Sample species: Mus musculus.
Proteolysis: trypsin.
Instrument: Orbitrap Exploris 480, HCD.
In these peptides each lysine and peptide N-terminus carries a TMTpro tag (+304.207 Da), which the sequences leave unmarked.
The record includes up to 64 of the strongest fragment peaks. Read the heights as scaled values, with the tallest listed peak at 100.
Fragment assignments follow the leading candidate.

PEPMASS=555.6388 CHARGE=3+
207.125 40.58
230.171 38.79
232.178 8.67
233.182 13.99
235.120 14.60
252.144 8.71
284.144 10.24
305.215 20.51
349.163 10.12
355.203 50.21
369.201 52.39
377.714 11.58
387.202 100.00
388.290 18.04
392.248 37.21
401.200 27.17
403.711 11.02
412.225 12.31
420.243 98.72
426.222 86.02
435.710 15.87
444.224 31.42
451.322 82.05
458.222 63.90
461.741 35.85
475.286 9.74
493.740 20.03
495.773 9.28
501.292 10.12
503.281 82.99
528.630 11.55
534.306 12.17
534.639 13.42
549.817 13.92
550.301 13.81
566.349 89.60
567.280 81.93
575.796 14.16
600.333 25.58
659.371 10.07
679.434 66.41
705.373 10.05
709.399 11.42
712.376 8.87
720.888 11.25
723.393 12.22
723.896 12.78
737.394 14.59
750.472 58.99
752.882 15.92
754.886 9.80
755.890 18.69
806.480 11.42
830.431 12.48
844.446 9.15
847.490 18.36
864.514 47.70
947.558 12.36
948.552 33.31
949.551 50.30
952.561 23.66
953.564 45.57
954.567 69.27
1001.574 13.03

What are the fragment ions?
451.322: y1 +K; 566.349: y2 +D; 679.434: y3 +L; 750.472: y4 +A; 864.514: y5 +N; 1001.574: y6 +H; 501.292: y6²⁺; 549.817: y7²⁺ +P; 420.243: b1 +D; 567.280: b2 +M[Oxidation]; 401.200: b4²⁺ +PH; 458.222: b5²⁺ +N; 493.740: b6²⁺ +A; 847.490: y5-NH3; 503.281: b2-CH4SO; 600.333: b3-CH4SO; 737.394: b4-CH4SO; 392.248: a1; 534.306: precursor-CH4SO³⁺; 349.163: internal PHN; 305.215: cleaved tag; 534.639: precursor-CH4SO³⁺ iso1

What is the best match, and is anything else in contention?
DM[Oxidation]PHNALDK
Confidence: 99%
Next best: none

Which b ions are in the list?
b1, b2, b4, b5 and b6.